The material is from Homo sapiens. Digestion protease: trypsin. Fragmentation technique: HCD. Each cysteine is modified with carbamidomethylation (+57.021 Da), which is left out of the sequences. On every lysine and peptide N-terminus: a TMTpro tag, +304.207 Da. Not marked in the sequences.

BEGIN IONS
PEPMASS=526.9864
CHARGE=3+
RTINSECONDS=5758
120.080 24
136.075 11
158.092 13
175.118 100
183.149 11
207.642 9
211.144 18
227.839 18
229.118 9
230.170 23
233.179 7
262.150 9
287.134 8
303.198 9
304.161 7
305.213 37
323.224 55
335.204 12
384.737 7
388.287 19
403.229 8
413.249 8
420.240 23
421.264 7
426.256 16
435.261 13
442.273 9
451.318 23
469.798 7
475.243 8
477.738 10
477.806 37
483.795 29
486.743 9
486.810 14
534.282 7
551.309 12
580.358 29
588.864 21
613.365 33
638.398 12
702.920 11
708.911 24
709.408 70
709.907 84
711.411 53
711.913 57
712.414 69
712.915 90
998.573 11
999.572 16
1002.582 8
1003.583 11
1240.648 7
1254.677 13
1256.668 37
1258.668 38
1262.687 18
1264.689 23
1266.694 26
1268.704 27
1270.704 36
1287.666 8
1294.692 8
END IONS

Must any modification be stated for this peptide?
No reportable modification.

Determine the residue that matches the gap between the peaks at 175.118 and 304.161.
Taking the difference yields 129.043, in agreement with glutamate (E), residue mass 129.043.

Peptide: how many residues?
The peptide is 8 residues long.

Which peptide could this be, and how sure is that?
DNKPLVER (prob. 0.99)

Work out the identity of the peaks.
y1 +R at 175.118; y2 +E at 304.161; y3 +V at 403.229; y5 +PL at 613.365; y7^2 +NK at 580.358; b1 +D at 420.240; b2 +N at 534.282; b3^2 +K at 483.795; b5^2 +PL at 588.864; b6^2 +V at 638.398; b7^2 +E at 702.920; y1-NH3 at 158.092; y2-NH3 at 287.134; tag ion at 305.213

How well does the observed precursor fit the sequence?
Theoretical m/z 526.9868; mass error -0.8 ppm.

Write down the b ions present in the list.
b1, b2, b3, b5, b6 and b7.